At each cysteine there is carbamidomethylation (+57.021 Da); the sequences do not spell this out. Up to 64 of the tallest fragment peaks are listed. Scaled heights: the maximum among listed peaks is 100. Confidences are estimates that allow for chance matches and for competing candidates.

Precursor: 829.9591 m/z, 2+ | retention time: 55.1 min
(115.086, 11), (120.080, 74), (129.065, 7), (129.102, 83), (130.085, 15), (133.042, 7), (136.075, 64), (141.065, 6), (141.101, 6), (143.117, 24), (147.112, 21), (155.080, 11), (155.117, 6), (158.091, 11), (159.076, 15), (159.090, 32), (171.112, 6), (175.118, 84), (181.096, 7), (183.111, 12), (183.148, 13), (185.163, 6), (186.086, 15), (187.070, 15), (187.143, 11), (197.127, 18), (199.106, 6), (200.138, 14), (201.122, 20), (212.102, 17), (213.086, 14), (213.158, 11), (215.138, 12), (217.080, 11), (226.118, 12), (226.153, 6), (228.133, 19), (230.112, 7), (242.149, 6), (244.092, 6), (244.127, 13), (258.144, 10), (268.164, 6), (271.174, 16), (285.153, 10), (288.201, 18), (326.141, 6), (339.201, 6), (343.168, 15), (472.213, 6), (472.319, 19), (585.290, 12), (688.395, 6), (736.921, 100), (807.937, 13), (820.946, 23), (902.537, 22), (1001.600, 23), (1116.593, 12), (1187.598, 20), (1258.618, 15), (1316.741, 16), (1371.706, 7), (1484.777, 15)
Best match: ADRESVVTLSEAILR (99%)
Mods: none | Calculated mass: 1657.8999 Da | Error: +2.3 ppm | Share of listed intensity explained: 47% | Bond coverage: 10 of 14 | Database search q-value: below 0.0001 | Source protein: Ferredoxin--nitrite reductase, chloroplastic (PTTT1_LOCUS13892, A0A8J9SIH4) | Protein positions: 201-215 | Taxon: Phaeodactylum tricornutum | Neutral mass: 1657.904 Da | Order taken from the database: A1-D2, S5-V6, T8-L9, S10-E11
Annotation: 175.118 -> y1; 288.201 -> y2; 472.319 -> y4; 688.395 -> y6; 902.537 -> y8; 1001.600 -> y9; 1316.741 -> y12; 736.921 -> y13 2+; 187.070 -> b2; 343.168 -> b3; 472.213 -> b4; 1187.598 -> b11; 1258.618 -> b12; 1371.706 -> b13; 1484.777 -> b14; 158.091 -> y1-NH3; 271.174 -> y2-NH3; 326.141 -> b3-NH3; 585.290 -> b11-H2O 2+; 159.076 -> a2; 820.946 -> precursor-H2O 2+; 183.111 -> int VT-H2O; 187.143 -> int TL-CO; 197.127 -> int TL-H2O; 201.122 -> int VT; 215.138 -> int TL; 217.080 -> int ES

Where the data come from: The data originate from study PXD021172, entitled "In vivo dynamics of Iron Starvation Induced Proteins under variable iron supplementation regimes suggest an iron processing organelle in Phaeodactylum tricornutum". The analysed material came from Phaeodactylum tricornutum. The sample: material: cells. Protease used: trypsin. MS instrument: Q Exactive Plus.